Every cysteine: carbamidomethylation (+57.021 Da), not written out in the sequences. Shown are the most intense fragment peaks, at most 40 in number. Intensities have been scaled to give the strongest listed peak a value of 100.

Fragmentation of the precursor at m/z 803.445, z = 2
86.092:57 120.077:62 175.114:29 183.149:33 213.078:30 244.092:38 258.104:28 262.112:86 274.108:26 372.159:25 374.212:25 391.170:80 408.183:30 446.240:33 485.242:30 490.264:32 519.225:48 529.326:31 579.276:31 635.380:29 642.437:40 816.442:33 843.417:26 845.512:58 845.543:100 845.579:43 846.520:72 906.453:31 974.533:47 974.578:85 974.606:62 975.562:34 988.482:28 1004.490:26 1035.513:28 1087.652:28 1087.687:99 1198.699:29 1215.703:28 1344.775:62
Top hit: NFEKIRNSLLESR (confidence 95%)
Monoisotopic mass: 1604.8635 Da
Explained intensity: 22%
Backbone bonds with an ion: 7 of 12
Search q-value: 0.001
Taxon: Homo sapiens
Neutral mass: 1604.875 Da
Order taken from the database: N1-F2, R6-L10
Peaks accounted for: 175.114 y1+, 262.112 b2+, 391.170 b3+, 974.533 y8+, 1087.652 y9+, 1198.699 b10-NH3+, 1215.703 b10+, 1344.775 b11+

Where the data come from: This one is from Homo sapiens. Sample details: strain: TIG-120; material: dermal fibroblast cells. Digestion enzyme: trypsin. The instrument was TripleTOF 5600.